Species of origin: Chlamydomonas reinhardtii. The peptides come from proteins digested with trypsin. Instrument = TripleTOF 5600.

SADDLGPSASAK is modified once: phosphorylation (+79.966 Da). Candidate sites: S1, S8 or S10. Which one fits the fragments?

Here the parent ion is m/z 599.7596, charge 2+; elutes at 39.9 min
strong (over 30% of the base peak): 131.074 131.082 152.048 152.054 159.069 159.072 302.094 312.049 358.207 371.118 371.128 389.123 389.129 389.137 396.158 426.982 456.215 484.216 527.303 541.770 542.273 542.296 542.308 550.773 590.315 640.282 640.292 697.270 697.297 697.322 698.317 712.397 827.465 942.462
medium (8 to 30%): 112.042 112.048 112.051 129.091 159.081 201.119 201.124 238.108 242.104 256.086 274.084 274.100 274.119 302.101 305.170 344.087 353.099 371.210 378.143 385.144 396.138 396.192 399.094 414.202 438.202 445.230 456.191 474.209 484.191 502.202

The modification is on S10: SADDLGPSAS(ph)AK. y3 at 385.144 and y4 at 456.191 can be matched with the modification on S10, but not with it on S8. The ion evidence from b4 at 389.129, y6 at 640.282 and y7 at 697.297 matches a modified S10 and not a modification on S1.

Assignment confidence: 0.90
Alternatives: SADDLGPS(ph)ASAK, 0.05
Annotation, taking the likeliest candidate: 131.08: a2, 201.12: y2-17, 274.10: b3, 302.10: internal ADD, 358.21: y4-98, 371.12: b4-18, 385.14: y3, 389.13: b4, 456.19: y4, 542.30: y6-98, 550.77: parent-98^2, 640.28: y6, 697.30: y7, 712.40: y8-98, 942.46: y10-98